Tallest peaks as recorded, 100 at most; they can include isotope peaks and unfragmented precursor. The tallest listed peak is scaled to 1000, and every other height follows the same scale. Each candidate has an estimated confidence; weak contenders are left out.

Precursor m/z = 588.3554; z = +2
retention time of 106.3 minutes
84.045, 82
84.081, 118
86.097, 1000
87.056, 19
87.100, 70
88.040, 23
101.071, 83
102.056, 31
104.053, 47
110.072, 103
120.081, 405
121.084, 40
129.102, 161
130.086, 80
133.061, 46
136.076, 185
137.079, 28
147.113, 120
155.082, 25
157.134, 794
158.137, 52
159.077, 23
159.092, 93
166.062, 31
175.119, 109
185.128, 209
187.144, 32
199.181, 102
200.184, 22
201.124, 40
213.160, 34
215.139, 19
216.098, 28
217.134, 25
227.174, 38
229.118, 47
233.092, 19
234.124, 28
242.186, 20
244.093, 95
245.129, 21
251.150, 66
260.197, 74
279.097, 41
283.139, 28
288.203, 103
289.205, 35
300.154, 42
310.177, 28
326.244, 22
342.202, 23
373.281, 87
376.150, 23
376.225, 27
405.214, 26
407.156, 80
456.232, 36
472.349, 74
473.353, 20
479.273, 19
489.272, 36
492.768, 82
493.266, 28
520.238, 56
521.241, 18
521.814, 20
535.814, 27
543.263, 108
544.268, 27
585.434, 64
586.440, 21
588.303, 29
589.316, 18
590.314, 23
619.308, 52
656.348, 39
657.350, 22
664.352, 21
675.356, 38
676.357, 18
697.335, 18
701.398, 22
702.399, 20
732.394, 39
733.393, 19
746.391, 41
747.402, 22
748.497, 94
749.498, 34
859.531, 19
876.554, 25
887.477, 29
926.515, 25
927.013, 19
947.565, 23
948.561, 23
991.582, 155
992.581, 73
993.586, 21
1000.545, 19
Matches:
1. AIDQYIVLLK - 0.99
Formula: C56H94N12O15; Error: +0.1 ppm; Matched intensity: 65%; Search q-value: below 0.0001
Ions assigned:
y_1+	147.113
y_2+	260.197
y_3+	373.281
y_4+	472.349
y_5+	585.434
y_6+	748.497
y_7+	876.554
y_8+	991.582
b_2+	185.128
b_3+	300.154
y_1-H2O+	129.102
y_1-NH3+	130.086
y_2-H2O+	242.186
y_7-NH3+	859.531
a_2+	157.134
int(LL-CO)	199.181
int(ID-CO)	201.124
int(IV)	213.160
int(DQ-CO)	216.098
int(LL)	227.174
int(ID)	229.118
int(DQ)	244.093
int(IVL)	326.244
int(YIV)	376.225
int(QYI)	405.214
int(DQY)	407.156
int(IDQY)	520.238
imm Q-NH3	84.045
imm K-NH3	84.081
imm L/I	86.097
imm D	88.040
imm Q	101.071
imm Y	136.076
imm L/I M+1	87.100
imm Y M+1	137.079
a_2+ M+1	158.137
int(LL-CO) M+1	200.184
y_4+ M+1	473.353
int(IDQY) M+1	521.241
y_5+ M+1	586.440
y_6+ M+1	749.498
y_8+ M+1	992.581
y_8+ M+2	993.586

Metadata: The origin of the sample is Nematostella vectensis. The proteins had been digested by trypsin. Mass spectrometer Q Exactive, fragmentation HCD.